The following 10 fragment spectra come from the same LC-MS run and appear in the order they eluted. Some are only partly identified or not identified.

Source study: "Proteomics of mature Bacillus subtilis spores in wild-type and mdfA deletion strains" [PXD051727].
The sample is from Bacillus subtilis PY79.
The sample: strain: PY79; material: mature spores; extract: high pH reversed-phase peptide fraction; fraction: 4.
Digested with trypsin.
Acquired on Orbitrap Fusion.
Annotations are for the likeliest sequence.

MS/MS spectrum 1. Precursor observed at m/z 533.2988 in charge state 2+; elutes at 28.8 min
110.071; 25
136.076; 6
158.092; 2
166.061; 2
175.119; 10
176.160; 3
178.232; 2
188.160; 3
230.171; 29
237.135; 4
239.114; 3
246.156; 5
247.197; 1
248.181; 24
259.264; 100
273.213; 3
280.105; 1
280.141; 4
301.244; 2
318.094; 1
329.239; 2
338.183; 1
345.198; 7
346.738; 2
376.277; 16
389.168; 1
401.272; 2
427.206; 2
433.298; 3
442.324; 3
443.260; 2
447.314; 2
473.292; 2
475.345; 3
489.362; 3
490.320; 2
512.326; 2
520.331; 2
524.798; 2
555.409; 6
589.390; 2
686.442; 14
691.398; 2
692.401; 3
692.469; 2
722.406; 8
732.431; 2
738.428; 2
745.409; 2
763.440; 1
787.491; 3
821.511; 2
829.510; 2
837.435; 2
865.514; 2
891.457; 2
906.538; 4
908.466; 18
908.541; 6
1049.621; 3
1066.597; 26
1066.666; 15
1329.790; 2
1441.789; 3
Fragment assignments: y1-NH3 = 158.092 | y1 = 175.119 | whole tag = 230.171 | y2 = 246.156 | b4 = 691.398
Putative peptide: (+229.16)-SIFNEAR
Conf.: 40%
Alternatives: (+229.16)-FVTNAER, probability 15%

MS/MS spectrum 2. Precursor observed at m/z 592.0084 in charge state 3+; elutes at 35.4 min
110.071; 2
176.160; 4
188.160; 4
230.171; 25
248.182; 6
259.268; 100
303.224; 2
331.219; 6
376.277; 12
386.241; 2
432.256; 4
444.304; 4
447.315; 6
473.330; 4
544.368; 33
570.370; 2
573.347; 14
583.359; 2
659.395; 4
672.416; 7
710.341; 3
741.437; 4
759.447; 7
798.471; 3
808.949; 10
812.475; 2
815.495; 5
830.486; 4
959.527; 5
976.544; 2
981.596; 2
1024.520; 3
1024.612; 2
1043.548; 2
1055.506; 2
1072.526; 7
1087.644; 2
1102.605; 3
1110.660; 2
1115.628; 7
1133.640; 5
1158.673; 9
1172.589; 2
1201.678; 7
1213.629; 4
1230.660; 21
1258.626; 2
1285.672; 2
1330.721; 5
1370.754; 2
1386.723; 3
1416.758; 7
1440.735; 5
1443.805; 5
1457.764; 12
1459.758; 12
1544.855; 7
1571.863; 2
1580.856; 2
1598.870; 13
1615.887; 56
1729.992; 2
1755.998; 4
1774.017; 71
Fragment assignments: whole tag = 230.171 | a1 = 303.224 | b1 = 331.219 | y1 = 376.277 | b2 = 444.304 | y2 = 447.315 | y3 = 544.368 | b3 = 573.347 | y4 = 659.395 | b4 = 672.416 | b5-H2O = 741.437 | b5 = 759.447 | y5-NH3 = 798.471 | b6-H2O = 812.475 | y5 = 815.495 | b6 = 830.486 | b7 = 959.527 | y8 = 1102.605 | b8 = 1115.628 | y9 = 1201.678 | b9-NH3 = 1213.629 | b9 = 1230.660 | y10 = 1330.721 | y11 = 1443.805 | precursor = 1774.017
Putative peptide: (+229.16)-TIEVSAERDPAK(+229.16)
Conf.: 99%

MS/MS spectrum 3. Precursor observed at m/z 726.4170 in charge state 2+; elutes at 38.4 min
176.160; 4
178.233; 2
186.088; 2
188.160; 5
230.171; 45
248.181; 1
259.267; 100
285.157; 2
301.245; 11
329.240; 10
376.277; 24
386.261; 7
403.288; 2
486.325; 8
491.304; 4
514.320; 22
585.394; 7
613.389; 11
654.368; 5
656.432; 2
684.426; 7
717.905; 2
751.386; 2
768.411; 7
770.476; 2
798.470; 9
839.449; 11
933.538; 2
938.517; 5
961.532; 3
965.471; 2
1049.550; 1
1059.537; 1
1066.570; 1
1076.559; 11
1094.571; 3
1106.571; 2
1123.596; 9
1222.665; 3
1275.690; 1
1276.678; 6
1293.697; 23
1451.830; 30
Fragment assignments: internal GQ = 186.088 | whole tag = 230.171 | internal GQV = 285.157 | a1 = 301.245 | b1 = 329.240 | y1 = 376.277 | b2 = 386.261 | a3 = 486.325 | y2 = 491.304 | b3 = 514.320 | a4 = 585.394 | b4 = 613.389 | y3 = 654.368 | a5 = 656.432 | b5 = 684.426 | precursor-NH3^2 = 717.905 | y4-NH3 = 751.386 | y4 = 768.411 | a6 = 770.476 | b6 = 798.470 | y5 = 839.449 | a7 = 933.538 | y6 = 938.517 | b7 = 961.532 | y7-NH3 = 1049.550 | b8-NH3 = 1059.537 | y7 = 1066.570 | b8 = 1076.559 | y8-NH3 = 1106.571 | y8 = 1123.596 | precursor = 1451.830
Putative peptide: (+229.16)-VGQVANYDK(+229.16)
Conf.: 99%

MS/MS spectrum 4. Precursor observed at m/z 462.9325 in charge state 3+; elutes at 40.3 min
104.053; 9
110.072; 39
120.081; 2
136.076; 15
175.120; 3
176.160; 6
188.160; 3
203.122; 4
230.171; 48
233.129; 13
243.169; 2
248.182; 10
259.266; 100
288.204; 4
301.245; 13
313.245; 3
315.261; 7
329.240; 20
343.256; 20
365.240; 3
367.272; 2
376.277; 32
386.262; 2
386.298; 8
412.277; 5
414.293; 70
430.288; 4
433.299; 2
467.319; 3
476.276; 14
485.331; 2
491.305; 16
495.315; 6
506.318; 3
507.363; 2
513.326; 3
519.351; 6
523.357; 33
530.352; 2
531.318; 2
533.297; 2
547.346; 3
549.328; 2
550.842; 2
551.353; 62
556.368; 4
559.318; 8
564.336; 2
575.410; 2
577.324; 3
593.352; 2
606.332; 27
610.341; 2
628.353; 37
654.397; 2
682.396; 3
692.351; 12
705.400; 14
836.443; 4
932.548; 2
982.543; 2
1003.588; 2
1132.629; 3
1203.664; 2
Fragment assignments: imm(M) = 104.053 | imm(H) = 110.072 | whole tag = 230.171 | a1 = 315.261 | b1 = 343.256 | y1 = 376.277 | a2 = 386.298 | b2 = 414.293 | y2 = 491.305 | a3 = 523.357 | b3 = 551.353 | y3 = 606.332 | a4 = 654.397 | b4 = 682.396 | y4 = 705.400 | y5 = 836.443
Putative peptide: (+229.16)-LAHMVDDK(+229.16)
Conf.: 99%

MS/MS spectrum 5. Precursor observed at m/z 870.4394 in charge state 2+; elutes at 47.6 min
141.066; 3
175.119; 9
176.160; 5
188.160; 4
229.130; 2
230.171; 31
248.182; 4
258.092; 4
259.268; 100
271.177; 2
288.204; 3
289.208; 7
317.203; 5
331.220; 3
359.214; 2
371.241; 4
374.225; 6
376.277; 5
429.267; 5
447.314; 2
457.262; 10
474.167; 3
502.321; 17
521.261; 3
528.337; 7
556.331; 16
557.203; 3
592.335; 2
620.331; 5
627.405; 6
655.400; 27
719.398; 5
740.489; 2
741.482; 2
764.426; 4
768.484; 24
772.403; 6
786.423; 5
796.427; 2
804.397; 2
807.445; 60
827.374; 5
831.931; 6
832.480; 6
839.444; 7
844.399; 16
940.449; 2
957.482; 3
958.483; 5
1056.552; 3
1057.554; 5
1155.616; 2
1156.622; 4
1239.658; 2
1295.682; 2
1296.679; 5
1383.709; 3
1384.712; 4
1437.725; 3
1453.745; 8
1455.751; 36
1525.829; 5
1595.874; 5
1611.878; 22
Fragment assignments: y1 = 175.119 | whole tag = 230.171 | y2-NH3 = 271.177 | y2 = 288.204 | a1 = 289.208 | b1 = 317.203 | y3-CH4SO = 371.241 | b2 = 374.225 | b3-CH4SO = 457.262 | b3 = 521.261 | b4-CH4SO = 556.331 | a4 = 592.335 | b4 = 620.331 | b5-CH4SO = 655.400 | b5 = 719.398 | b6-CH4SO = 768.484 | b6 = 832.480 | y7-CH4SO = 844.399 | y8-CH4SO = 957.482 | y9-CH4SO = 1056.552 | y10-CH4SO = 1155.616
Putative peptide: (+229.16)-SGM(+15.99)VVIPC(+57.02)SEM(+15.99)LR
Conf.: 90%

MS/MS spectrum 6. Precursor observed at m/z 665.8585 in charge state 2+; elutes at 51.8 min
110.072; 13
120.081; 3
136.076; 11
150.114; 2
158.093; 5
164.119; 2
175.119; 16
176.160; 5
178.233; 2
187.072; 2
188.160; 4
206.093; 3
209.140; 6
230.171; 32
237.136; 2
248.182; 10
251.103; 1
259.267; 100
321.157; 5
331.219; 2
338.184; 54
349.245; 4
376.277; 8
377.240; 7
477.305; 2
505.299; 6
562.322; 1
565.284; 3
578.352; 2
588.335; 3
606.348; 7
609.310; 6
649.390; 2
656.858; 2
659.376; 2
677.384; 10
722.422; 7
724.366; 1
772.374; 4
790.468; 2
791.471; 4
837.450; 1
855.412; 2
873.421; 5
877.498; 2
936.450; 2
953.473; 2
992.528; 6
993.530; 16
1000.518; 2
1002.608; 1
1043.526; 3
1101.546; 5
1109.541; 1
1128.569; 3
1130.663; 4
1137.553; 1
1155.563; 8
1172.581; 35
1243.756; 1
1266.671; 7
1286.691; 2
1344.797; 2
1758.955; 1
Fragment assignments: imm(Y) = 136.076 | y1-NH3 = 158.093 | y1 = 175.119 | whole tag = 230.171 | b1 = 331.219 | b3 = 609.310 | precursor-H2O^2 = 656.858 | y6 = 722.422 | b4 = 772.374 | y7 = 837.450 | b5-H2O = 855.412 | b5 = 873.421 | y8 = 1000.518 | b7 = 1043.526
Putative peptide: (+229.16)-TYDYTIGIR
Conf.: 90%
Apparently also in the isolation window: (+229.16)-FQTALSDYR (2+, m/z 665.35): y2 = 338.184 | b2 = 505.299 | b3 = 606.348 | b4 = 677.384 | y6 = 724.366 | b5 = 790.468 | b6 = 877.498 | y8 = 953.473 | b7 = 992.528

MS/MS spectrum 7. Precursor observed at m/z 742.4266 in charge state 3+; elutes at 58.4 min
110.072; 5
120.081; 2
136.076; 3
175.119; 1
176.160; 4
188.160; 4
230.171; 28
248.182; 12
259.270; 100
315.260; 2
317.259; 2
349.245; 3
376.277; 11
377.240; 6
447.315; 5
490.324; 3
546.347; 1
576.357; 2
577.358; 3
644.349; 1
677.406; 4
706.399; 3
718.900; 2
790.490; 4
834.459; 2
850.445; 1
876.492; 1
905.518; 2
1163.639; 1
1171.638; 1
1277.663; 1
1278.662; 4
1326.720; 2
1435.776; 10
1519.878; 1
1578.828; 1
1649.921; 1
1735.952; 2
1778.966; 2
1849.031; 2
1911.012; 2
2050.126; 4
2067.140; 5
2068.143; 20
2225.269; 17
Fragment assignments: imm(F) = 120.081 | whole tag = 230.171 | a1 = 349.245 | y1 = 376.277 | b1 = 377.240 | y2 = 447.315 | b2 = 490.324 | y3 = 576.357 | b3 = 577.358 | y4 = 677.406 | b4 = 706.399 | y5 = 790.490 | b5 = 834.459 | y6 = 905.518 | y9 = 1519.878 | b10 = 1649.921 | y11 = 1735.952 | b11 = 1778.966 | y12 = 1849.031 | precursor = 2225.269
Putative peptide: (+229.16)-FLSEQK(+229.16)EDLTEAK(+229.16)
Conf.: 99%

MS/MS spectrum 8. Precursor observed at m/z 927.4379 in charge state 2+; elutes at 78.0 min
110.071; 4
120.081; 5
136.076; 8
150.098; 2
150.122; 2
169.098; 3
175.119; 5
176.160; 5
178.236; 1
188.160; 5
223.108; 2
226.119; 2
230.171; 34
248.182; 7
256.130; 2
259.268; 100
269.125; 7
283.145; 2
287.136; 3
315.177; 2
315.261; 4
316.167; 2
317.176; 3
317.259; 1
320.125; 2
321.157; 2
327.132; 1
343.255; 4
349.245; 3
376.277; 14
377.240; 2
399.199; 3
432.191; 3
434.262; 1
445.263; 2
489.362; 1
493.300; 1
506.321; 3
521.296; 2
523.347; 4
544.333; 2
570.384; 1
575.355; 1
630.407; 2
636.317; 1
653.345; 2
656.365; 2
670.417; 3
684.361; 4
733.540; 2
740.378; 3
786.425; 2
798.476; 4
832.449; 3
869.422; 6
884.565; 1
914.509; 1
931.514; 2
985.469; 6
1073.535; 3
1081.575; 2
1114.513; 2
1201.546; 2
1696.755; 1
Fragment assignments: imm(F) = 120.081 | imm(Y) = 136.076 | y1 = 175.119 | whole tag = 230.171 | y2-NH3 = 321.157 | a1 = 349.245 | b1 = 377.240 | b2 = 434.262 | a3 = 493.300 | b3 = 521.296 | y5-NH3 = 636.317 | y5 = 653.345 | a4 = 656.365 | b4 = 684.361 | y6 = 740.378 | y7 = 869.422 | b6 = 985.469 | b7 = 1114.513 | b8 = 1201.546
Putative peptide: (+229.16)-FGSYWDESPAFYR
Conf.: 99%

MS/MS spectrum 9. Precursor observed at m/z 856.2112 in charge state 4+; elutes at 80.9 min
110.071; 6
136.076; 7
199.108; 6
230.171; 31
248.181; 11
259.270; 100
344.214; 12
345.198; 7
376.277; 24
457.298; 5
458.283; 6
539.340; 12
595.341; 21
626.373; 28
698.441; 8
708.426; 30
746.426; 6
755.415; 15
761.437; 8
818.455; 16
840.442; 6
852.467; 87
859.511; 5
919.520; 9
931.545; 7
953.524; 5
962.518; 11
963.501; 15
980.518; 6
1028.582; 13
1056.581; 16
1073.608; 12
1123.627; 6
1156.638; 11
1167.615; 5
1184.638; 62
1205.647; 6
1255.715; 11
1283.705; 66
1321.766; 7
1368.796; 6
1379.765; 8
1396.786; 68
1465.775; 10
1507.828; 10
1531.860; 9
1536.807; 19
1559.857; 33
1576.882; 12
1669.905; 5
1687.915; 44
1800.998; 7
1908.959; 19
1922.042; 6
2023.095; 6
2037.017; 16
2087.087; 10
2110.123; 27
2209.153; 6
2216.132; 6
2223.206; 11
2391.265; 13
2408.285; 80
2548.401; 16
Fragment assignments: imm(H) = 110.071 | imm(Y) = 136.076 | whole tag = 230.171 | b1 = 345.198 | y1 = 376.277 | b2 = 458.283 | y2 = 539.340 | b3 = 595.341 | y3 = 626.373 | b4 = 708.426 | y4 = 755.415 | y5 = 852.467 | b6 = 919.520 | y6-H2O = 962.518 | y6-NH3 = 963.501 | y6 = 980.518 | a7 = 1028.582 | b7 = 1056.581 | a8 = 1156.638 | b8-NH3 = 1167.615 | b8 = 1184.638 | a9 = 1255.715 | b9 = 1283.705 | a10 = 1368.796 | b10-NH3 = 1379.765 | b10 = 1396.786 | a11 = 1531.860 | b11 = 1559.857 | b12-H2O = 1669.905 | b12 = 1687.915 | b13 = 1800.998 | b16 = 2087.087 | b17 = 2216.132
Putative peptide: (+229.16)-DLHLPNHQVLYQLGNDELLQPESYK(+229.16)
Conf.: 99%

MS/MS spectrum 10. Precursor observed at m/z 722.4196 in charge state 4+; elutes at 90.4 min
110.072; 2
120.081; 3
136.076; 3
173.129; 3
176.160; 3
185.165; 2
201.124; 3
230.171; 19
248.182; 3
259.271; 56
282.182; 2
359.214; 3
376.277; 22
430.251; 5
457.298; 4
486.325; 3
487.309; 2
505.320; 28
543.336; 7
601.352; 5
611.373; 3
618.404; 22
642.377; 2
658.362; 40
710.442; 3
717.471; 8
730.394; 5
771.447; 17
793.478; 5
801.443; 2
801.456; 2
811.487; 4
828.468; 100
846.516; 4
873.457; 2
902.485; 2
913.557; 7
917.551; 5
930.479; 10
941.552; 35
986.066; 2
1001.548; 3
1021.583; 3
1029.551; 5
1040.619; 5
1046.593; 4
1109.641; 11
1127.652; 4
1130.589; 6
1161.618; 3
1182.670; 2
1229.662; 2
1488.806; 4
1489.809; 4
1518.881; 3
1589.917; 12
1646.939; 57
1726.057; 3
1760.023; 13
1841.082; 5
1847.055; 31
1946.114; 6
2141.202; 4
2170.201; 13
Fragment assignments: internal SI-CO = 173.129 | internal SI = 201.124 | whole tag = 230.171 | b1 = 359.214 | y1 = 376.277 | b2 = 430.251 | internal GAK(+229.16) = 486.325 | y2-H2O = 487.309 | y2 = 505.320 | b3 = 543.336 | internal GAK(+229.16)D = 601.352 | y3 = 618.404 | b4 = 658.362 | y4 = 717.471 | b5 = 771.447 | b6 = 828.468 | y5 = 846.516 | a7 = 913.557 | y6 = 917.551 | b7 = 941.552 | b8 = 1040.619 | y7 = 1046.593 | b9-H2O = 1109.641 | b9 = 1127.652 | y8 = 1161.618 | b19-H2O^2 = 1182.670 | y9 = 1518.881 | y10 = 1589.917 | y11 = 1646.939 | b13 = 1726.057 | y12 = 1760.023 | b14 = 1841.082 | y13 = 1847.055 | y14 = 1946.114 | b17 = 2170.201
Putative peptide: (+229.16)-EALDLGLVSIGAK(+229.16)DEAEVIEK(+229.16)
Conf.: 99%